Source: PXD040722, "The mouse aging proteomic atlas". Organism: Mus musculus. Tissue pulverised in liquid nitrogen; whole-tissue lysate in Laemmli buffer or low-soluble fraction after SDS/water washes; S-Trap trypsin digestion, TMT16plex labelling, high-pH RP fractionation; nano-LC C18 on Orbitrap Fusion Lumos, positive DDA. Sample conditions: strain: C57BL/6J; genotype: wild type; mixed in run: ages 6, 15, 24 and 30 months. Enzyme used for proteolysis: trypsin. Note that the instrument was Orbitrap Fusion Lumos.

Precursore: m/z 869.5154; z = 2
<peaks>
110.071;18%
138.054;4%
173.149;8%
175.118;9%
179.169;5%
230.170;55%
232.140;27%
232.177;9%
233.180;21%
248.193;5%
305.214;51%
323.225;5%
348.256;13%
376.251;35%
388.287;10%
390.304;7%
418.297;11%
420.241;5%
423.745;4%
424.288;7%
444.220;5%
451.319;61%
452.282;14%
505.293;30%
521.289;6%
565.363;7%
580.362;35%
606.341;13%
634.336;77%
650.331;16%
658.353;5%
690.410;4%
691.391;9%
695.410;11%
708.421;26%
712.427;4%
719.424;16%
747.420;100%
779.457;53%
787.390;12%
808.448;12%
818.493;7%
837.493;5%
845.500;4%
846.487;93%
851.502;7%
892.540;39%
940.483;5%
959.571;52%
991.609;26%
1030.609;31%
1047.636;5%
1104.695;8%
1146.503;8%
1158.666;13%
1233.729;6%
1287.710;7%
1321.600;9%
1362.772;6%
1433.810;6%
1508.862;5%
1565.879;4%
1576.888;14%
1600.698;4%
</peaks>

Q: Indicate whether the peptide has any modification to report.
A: Yes. Modification list: a TMTpro tag on the N-terminus and a TMTpro tag on K10.

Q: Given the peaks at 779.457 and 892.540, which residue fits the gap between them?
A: That is a gap of 113.083, so it matches leucine or isoleucine (L/I) (residue mass 113.084).

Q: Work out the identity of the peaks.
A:
451.319	y1
580.362	y2
708.421	y3
779.457	y4
892.540	y5
991.609	y6
1104.695	y7
1233.729	y8
1362.772	y9
376.251	b1
505.293	b2
634.336	b3
747.420	b4
846.487	b5
959.571	b6
1030.609	b7
1158.666	b8
1287.710	b9
690.410	y3-18
691.391	y3-17
348.256	a1
606.341	a3
719.424	a4
818.493	a5
305.214	whole tag

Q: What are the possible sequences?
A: {"[TMTpro]-AEEIVLAQEK[TMTpro]": "99%"}